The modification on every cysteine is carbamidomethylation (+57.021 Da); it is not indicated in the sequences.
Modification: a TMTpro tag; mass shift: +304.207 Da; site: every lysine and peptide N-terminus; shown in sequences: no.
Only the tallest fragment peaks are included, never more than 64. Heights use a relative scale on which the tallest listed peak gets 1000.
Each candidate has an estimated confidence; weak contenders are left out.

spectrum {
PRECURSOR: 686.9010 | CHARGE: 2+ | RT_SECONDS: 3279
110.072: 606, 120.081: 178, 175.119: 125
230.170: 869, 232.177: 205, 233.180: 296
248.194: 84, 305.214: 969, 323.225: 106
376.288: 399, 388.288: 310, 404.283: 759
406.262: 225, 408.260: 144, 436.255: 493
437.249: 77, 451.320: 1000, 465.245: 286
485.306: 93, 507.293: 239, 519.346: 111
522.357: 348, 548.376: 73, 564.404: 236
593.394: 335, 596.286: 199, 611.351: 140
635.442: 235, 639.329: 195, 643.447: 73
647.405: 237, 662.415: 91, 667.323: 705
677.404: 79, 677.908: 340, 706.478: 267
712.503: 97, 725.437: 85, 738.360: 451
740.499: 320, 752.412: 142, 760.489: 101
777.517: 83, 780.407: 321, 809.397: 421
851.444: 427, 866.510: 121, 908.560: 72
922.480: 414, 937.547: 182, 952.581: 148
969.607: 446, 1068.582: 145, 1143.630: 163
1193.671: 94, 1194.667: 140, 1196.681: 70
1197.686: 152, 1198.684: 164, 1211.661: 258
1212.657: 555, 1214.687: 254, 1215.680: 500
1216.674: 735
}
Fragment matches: 305.214 (whole tag) | 408.260 (a1) | 436.255 (b1) | 451.320 (y1) | 507.293 (b2) | 522.357 (y2) | 593.394 (y3) | 639.329 (a3) | 667.323 (b3) | 706.478 (y4) | 752.412 (a4) | 780.407 (b4) | 851.444 (b5) | 866.510 (y5) | 922.480 (b6) | 937.547 (y6)
Best hit: MACLAAK, 95%
Modifications: only the fixed ones; Molecular formula: C47[13C]14H107N11[15N]4O15S2; Precursor error: +0.8 ppm; Share of listed intensity explained: 35%; Cleavages seen: 6 of 6; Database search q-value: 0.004; From protein: Unconventional myosin-XIX (MYO19, Q96H55); Protein positions: 824-830; Precursor neutral mass: 1371.787 Da; Stretches of unproven order: none

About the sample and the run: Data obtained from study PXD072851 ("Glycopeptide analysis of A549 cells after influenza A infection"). Conditions of this sample: organism: Homo sapiens; influenza A virus; strain: A549; material: cells; fraction: F14. The digest was prepared with trypsin. Fragmentation was done with HCD.